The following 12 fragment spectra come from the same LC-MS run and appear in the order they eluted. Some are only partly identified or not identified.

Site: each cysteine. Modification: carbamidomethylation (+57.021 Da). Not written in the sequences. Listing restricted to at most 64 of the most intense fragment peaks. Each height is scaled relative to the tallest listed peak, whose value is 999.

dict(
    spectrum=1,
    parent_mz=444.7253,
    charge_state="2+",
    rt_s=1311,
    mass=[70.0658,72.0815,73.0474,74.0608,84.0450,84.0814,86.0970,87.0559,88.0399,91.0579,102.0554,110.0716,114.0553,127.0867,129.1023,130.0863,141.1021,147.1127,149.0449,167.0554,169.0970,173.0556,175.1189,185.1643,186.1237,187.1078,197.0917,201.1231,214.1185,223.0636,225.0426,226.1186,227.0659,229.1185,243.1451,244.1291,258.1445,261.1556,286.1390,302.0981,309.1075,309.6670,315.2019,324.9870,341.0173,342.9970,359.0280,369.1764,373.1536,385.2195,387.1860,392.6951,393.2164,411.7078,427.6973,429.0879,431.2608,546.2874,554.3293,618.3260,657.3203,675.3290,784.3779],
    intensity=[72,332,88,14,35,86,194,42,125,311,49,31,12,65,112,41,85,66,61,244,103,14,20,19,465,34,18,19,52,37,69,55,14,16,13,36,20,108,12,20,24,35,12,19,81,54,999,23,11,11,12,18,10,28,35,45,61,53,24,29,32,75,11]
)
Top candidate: NVEDGLNK
Reliability: 99%
Mods: none; Calculated monoisotopic mass: 887.4349 Da; Error: +1.3 ppm; Backbone bonds with an ion: 5 of 7; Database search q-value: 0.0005; Protein's organism: Sparus aurata; Neutral mass: 887.436 Da; Order not shown by the fragments: N1-V2, G5-L6
What each peak is:
72.0815,immonium V
84.0450,immonium E-H2O
84.0814,immonium K-NH3
86.0970,immonium L/I
87.0559,a1
88.0399,immonium D
102.0554,immonium E
129.1023,y1-H2O
130.0863,y1-NH3
147.1127,y1
186.1237,a2
197.0917,b2-NH3
214.1185,b2
243.1451,y2-H2O
244.1291,y2-NH3
261.1556,y2
286.1390,internal DGL
302.0981,internal EDG
431.2608,y4
546.2874,y5
657.3203,y6-H2O
675.3290,y6

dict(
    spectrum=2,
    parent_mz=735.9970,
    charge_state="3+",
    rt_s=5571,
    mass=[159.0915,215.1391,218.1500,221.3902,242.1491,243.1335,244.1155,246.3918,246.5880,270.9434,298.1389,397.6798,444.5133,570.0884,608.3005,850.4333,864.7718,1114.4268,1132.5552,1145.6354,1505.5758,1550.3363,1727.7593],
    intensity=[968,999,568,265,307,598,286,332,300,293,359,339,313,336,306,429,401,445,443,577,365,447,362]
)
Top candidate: IEWMESHQDAELEDFQAK
Reliability: 60%
Neutral mass: 2204.969 Da
What each peak is:
159.0915,immonium W
215.1391,a2
218.1500,y2
243.1335,b2
608.3005,y5
850.4333,y7

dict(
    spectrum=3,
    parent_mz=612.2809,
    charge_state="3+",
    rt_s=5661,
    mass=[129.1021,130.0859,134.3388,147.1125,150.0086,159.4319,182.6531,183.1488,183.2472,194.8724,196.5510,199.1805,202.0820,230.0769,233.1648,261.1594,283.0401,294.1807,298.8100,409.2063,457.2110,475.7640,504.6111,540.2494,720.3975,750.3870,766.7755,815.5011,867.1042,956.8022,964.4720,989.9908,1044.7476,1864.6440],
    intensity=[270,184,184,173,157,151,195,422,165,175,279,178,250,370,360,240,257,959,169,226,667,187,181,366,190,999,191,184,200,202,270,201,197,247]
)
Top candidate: NDMVNHCTIPIMDFK
Reliability: 90%
Mods: only the fixed ones; Calculated monoisotopic mass: 1833.8212 Da; Error: -0.2 ppm; Backbone bonds with an ion: 6 of 14; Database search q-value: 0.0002; Protein's organism: Sparus aurata; Neutral mass: 1833.821 Da; Order not shown by the fragments: N1-D2, M3-I9, P10-I11
What each peak is:
129.1021,y1-H2O
130.0859,y1-NH3
147.1125,y1
202.0820,a2
230.0769,b2
294.1807,y2
409.2063,y3
457.2110,internal PIMD
540.2494,y4
750.3870,y6

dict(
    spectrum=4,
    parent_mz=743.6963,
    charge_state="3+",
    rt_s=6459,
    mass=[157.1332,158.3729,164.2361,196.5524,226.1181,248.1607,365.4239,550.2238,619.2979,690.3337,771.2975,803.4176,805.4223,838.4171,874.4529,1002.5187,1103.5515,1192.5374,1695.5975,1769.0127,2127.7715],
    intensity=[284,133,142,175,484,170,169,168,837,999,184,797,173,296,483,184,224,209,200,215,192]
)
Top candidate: NKPQPSMDDITQALAGNLCR
Reliability: 90%
Mods: only the fixed ones; Calculated monoisotopic mass: 2228.0678 Da; Error: -0.3 ppm; Backbone bonds with an ion: 6 of 19; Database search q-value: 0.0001; Protein's organism: Sparus aurata; Neutral mass: 2228.067 Da; Order not shown by the fragments: N1-I10, G16-R20
What each peak is:
226.1181,b2-NH3
619.2979,y5
690.3337,y6
803.4176,y7
874.4529,y8
1002.5187,y9
1103.5515,y10

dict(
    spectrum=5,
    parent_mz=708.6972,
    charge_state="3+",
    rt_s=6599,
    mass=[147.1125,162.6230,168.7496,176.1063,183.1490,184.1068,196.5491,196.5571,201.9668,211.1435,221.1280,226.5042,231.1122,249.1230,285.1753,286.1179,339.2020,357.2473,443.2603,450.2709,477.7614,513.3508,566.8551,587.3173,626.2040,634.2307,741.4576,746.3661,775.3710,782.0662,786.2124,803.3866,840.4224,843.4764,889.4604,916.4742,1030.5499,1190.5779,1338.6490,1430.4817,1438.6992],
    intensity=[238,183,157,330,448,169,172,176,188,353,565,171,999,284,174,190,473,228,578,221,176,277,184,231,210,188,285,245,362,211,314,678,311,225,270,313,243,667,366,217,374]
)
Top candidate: FTVPLQTFCSSDLDRPLK
Reliability: 99%
Mods: only the fixed ones; Calculated monoisotopic mass: 2123.0721 Da; Error: -1.1 ppm; Backbone bonds with an ion: 9 of 17; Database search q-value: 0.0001; Protein's organism: Sparus aurata; Neutral mass: 2123.070 Da; Order not shown by the fragments: F1-T2, V3-P4, L5-Q6, T7-F8, S10-D12, L13-D14, P16-L17
What each peak is:
147.1125,y1
221.1280,a2
231.1122,b2-H2O
249.1230,b2
339.2020,internal PLQ
357.2473,y3
513.3508,y4
587.3173,internal PLQTF
741.4576,y6
775.3710,y13-NH3²⁺
840.4224,y14²⁺
1030.5499,y9
1190.5779,y10
1438.6992,y12

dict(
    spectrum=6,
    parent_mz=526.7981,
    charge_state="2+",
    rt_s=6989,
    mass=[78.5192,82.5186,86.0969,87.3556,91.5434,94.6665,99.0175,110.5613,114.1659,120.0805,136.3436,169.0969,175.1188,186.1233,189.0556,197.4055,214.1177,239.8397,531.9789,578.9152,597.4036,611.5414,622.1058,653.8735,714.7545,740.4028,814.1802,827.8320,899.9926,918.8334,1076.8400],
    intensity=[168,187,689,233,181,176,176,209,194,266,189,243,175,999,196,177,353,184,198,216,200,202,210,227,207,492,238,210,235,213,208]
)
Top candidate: NVVSAFLFR
Reliability: 90%
Mods: none; Calculated monoisotopic mass: 1051.5815 Da; Error: +0.2 ppm; Backbone bonds with an ion: 3 of 8; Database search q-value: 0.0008; Neutral mass: 1051.582 Da; Order not shown by the fragments: N1-V2, S4-F8
What each peak is:
86.0969,immonium L/I
120.0805,immonium F
175.1188,y1
186.1233,a2
214.1177,b2
740.4028,y6

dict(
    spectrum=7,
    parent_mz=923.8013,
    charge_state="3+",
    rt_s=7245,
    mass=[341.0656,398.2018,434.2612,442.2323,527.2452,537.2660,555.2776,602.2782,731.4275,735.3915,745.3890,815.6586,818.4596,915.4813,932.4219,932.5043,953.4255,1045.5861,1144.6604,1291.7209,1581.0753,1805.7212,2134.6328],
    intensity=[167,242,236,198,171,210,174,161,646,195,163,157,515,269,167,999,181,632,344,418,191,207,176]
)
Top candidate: GLETTATYDPATQEFVLNSPTVSSIK
Reliability: 90%
Mods: none; Calculated monoisotopic mass: 2768.3756 Da; Error: +2.3 ppm; Backbone bonds with an ion: 7 of 25; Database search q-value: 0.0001; Protein's organism: Sparus aurata; Neutral mass: 2768.382 Da; Order not shown by the fragments: G1-E14, P20-V22, S23-K26
What each peak is:
398.2018,internal PATQ
434.2612,y4
527.2452,internal PATQE
555.2776,b6-H2O
731.4275,y7
818.4596,y8
915.4813,y9-NH3
932.5043,y9
1045.5861,y10
1144.6604,y11
1291.7209,y12

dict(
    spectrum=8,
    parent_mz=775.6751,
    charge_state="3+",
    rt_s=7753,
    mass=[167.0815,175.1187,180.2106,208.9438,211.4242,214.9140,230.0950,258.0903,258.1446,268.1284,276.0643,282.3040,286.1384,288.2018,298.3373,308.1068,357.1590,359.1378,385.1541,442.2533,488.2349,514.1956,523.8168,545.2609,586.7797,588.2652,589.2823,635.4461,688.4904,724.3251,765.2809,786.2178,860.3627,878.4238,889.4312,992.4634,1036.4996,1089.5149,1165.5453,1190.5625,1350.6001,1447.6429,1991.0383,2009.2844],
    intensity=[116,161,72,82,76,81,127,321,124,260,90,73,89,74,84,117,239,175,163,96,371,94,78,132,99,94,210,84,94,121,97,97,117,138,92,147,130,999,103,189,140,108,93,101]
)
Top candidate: GDLGDCFIPCTPNGCMELIR
Reliability: 99%
Mods: only the fixed ones; Calculated monoisotopic mass: 2324.0058 Da; Error: -1.0 ppm; Backbone bonds with an ion: 10 of 19; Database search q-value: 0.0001; Protein's organism: Sparus aurata; Neutral mass: 2324.003 Da; Order not shown by the fragments: G1-L3, G4-F7, G14-L18
What each peak is:
175.1187,y1
230.0950,internal PC-CO
258.0903,internal PC
258.1446,a3
268.1284,b3-H2O
276.0643,internal DC
286.1384,b3
288.2018,y2
308.1068,internal CF
359.1378,internal PCT
545.2609,y9²⁺
586.7797,y10-H2O²⁺
724.3251,y12²⁺
765.2809,b7
860.3627,b8-H2O
878.4238,y7
992.4634,y8
1089.5149,y9
1190.5625,y10
1350.6001,y11
1447.6429,y12

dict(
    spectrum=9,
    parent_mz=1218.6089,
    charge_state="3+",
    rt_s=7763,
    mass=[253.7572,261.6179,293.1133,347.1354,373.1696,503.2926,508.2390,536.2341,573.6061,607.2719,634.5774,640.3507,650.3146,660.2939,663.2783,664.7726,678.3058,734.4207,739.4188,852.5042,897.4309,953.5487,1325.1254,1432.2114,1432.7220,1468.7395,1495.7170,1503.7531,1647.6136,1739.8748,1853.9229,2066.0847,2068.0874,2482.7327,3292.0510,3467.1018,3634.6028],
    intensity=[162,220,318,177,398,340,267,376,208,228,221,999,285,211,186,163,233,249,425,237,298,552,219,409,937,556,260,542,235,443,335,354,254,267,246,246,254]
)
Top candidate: SGVEYIAAPAGSAADEVVINACNEQAITLVHTNLR
Reliability: 90%
Mods: only the fixed ones; Calculated monoisotopic mass: 3652.8155 Da; Error: -2.9 ppm; Backbone bonds with an ion: 11 of 34; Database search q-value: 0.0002; Protein's organism: Sparus aurata; Neutral mass: 3652.805 Da; Order not shown by the fragments: S1-E4, I6-A8, P9-V17, V18-I19, A21-I27, T32-R35
What each peak is:
373.1696,b4
503.2926,y4
508.2390,a5
536.2341,b5
640.3507,y5
739.4188,y6
852.5042,y7
953.5487,y8
1432.2114,y27²⁺
1432.7220,y27²⁺ 13C
1739.8748,y15
1853.9229,y16
2066.0847,y18

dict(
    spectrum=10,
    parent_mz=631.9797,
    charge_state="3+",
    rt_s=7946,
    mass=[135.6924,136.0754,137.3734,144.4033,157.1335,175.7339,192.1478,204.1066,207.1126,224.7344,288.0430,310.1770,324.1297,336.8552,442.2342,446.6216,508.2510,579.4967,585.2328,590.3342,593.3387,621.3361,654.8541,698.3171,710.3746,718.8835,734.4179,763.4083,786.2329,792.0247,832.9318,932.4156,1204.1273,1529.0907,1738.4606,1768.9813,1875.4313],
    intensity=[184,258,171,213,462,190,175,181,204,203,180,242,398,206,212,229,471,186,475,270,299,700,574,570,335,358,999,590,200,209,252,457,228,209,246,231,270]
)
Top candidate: AIADHILPMSFLDCYK
Reliability: 90%
Mods: only the fixed ones; Calculated monoisotopic mass: 1892.9165 Da; Error: +0.4 ppm; Backbone bonds with an ion: 7 of 15; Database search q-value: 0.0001; Protein's organism: Sparus aurata; Neutral mass: 1892.917 Da; Order not shown by the fragments: A1-H5, P8-M9, S10-F11, D13-C14, Y15-K16
What each peak is:
136.0754,immonium Y
157.1335,a2
310.1770,y2
324.1297,internal ADH
508.2510,b5
585.2328,y4
593.3387,a6
621.3361,b6
698.3171,y5
734.4179,b7
932.4156,y7

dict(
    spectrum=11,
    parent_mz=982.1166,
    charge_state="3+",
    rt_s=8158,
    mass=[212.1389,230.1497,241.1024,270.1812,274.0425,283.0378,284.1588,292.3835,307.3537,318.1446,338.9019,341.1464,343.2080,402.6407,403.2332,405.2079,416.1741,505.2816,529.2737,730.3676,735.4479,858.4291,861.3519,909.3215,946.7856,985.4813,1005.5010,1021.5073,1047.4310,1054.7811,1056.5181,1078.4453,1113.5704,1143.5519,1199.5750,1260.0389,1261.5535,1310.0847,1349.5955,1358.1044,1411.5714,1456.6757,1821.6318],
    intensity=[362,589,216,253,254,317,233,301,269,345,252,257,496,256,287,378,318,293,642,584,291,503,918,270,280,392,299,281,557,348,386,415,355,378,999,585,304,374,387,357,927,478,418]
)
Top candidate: TKPVSYLFDMTHLSNYWGCDGEPAR
Reliability: 90%
Mods: only the fixed ones; Calculated monoisotopic mass: 2943.3320 Da; Error: -1.4 ppm; Backbone bonds with an ion: 8 of 24; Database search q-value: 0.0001; Protein's organism: Sparus aurata; Neutral mass: 2943.328 Da; Order not shown by the fragments: T1-K2, P3-V4, S5-L7, F8-L13, S14-Y16, G18-D20, G21-E22, P23-R25
What each peak is:
212.1389,b2-H2O
230.1497,b2
284.1588,internal PVS
343.2080,y3
529.2737,y5
861.3519,y8
1047.4310,y9
1078.4453,y18²⁺
1260.0389,y21²⁺
1349.5955,y23-NH3²⁺
1358.1044,y23²⁺
1411.5714,y12

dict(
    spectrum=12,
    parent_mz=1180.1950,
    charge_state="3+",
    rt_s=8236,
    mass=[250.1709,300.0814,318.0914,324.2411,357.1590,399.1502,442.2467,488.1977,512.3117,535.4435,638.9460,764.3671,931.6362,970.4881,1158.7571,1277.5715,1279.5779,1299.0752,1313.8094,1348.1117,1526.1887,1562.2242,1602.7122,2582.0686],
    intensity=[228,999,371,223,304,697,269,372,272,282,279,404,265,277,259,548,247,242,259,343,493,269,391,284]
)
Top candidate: DDSVAPGAMVTYEWTLAETHSPTAEDTNCLTR
Reliability: 60%
Neutral mass: 3537.563 Da
What each peak is:
300.0814,b3-H2O
318.0914,b3
357.1590,internal PGAM
399.1502,b4-H2O
488.1977,b5
764.3671,y6
1277.5715,y11
1348.1117,y23²⁺
1526.1887,y27²⁺
1602.7122,y14

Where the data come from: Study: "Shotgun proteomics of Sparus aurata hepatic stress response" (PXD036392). The sample derives from Sparus aurata. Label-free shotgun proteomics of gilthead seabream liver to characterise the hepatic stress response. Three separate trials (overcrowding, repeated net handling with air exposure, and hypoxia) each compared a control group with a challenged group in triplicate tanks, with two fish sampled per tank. Proteins were digested with trypsin. What were the spectra measured on? Q Exactive.